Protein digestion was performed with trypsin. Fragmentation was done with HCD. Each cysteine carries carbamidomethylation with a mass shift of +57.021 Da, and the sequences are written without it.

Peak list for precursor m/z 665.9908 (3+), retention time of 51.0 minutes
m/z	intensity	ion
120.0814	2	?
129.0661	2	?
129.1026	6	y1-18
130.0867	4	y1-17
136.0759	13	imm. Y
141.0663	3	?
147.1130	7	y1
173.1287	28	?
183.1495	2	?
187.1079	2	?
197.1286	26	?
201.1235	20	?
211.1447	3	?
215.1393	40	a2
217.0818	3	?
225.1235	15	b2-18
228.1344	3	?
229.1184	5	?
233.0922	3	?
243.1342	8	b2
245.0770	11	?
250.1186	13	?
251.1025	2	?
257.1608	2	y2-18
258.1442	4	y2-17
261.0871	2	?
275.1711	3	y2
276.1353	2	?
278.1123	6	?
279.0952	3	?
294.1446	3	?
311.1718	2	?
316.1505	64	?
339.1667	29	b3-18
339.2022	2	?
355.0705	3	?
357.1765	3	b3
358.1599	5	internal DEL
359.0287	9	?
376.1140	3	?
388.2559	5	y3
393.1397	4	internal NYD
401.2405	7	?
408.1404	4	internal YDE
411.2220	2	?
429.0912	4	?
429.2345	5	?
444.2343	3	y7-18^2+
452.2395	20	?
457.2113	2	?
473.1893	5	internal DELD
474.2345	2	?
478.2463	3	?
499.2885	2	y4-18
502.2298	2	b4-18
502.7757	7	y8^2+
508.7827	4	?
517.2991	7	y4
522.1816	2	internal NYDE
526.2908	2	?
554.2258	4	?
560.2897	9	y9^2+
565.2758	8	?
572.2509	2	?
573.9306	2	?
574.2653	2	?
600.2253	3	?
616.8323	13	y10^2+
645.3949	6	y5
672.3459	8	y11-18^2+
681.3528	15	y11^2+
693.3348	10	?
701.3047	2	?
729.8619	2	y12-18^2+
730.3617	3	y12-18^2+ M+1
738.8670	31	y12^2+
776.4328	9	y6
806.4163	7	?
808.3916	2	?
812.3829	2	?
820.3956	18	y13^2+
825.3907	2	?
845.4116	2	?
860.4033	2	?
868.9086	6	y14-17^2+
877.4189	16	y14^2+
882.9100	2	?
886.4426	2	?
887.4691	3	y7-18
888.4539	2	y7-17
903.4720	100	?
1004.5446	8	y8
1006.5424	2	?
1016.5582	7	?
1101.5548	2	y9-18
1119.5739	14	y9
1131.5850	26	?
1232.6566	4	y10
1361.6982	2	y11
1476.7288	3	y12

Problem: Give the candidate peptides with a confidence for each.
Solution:
1. ELNYDELDVEMKELQK: firm

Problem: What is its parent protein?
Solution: Protein PTHB1 (BBS9, Q3SYG4), residues 375 to 390.